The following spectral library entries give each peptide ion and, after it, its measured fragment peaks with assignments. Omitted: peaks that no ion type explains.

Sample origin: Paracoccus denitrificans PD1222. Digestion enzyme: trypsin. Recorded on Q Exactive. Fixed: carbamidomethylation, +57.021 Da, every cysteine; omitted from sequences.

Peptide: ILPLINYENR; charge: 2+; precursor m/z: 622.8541
86.097 100 Imm-L/I
102.055 4 Imm-E
112.087 7 Imm-R-17
136.076 45 Imm-Y
158.093 3 y1-17
175.119 27 y1
183.149 76 internal LP-28
199.181 52 a2
211.144 74 internal LP
227.176 20 b2
289.162 12 y2
324.228 13 b3
418.206 10 y3
501.259 4 y8-17^2
509.770 48 y8^2
520.240 3 internal INYE
581.269 11 y4
678.286 4 y5-17
695.311 48 y5
808.394 60 y6
921.478 27 y7
1018.533 60 y8
Estimated confidence: almost certain

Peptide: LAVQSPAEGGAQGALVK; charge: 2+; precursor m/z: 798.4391
129.103 7 y1-18
141.103 8 internal PA-28
147.113 11 y1
157.134 12 a2
169.098 21 internal PA
171.114 4 internal AV
185.129 49 b2
198.087 9 internal QS-18
216.098 16 internal QS
228.134 31 internal VQ
246.182 7 y2
284.197 16 b3
298.141 9 internal PAE
299.172 10 internal AVQ
315.166 12 internal VQS
359.269 3 y3
412.257 4 b4
487.325 12 y5
499.289 10 b5
549.302 13 y12^2
592.820 4 y13^2
593.323 4 y13^2 13C
615.384 3 y6
647.845 10 y14-18^2
800.463 24 y9
1000.543 9 y11
1097.594 100 y12
1184.630 48 y13
1295.662 9 y14-17
Estimated confidence: almost certain

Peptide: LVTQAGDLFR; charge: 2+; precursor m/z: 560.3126
84.045 11 Imm-Q-17
86.097 100 Imm-L/I
101.072 3 Imm-Q
120.081 11 Imm-F
129.066 4 internal AG
158.092 4 y1-17
173.129 10 internal VT-28
175.119 29 y1
185.165 31 a2
201.124 4 internal VT
212.103 3 internal TQ-18
213.160 14 b2
230.114 5 internal TQ
435.273 5 y3
607.320 11 y5
678.355 13 y6
907.466 22 y8
Estimated confidence: almost certain